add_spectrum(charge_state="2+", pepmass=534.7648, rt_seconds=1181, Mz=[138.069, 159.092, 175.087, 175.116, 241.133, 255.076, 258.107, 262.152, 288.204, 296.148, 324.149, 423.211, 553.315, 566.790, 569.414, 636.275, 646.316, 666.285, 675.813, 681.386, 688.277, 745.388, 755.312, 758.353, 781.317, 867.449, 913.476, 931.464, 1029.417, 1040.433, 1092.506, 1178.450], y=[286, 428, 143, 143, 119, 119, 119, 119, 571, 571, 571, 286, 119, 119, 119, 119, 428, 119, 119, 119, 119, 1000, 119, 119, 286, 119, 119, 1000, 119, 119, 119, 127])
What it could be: {"HWVGGEDIR": "99%"}
Modified residues: none
Elemental formula: C47H69N15O14
Monoisotopic mass: 1067.5148 Da
Error: +0.2 ppm
Bonds covered: 5 of 8
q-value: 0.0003
Protein match: Alpha-1,4 glucan phosphorylase (LOC101506144, A0A1S2XHJ1)
Position in protein: 287-295
Observed mass: 1067.515 Da
Residues whose order the peaks leave open: G4-D7
Ions assigned:
* 745.388 = y7
* 931.464 = y8
* 288.204 = y2
* 296.148 = a2
* 324.149 = b2
* 159.092 = immonium W
* 646.316 = y6
* 423.211 = b3
* 781.317 = b7
* 175.116 = y1

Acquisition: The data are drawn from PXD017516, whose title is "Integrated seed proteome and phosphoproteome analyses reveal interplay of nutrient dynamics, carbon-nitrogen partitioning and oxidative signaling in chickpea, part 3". Organism(s): Cicer arietinum. Sample details: material: seed; extract: TiO2 phosphopeptide enrichment. Proteins were digested with trypsin. Instrument of acquisition: TripleTOF 6600.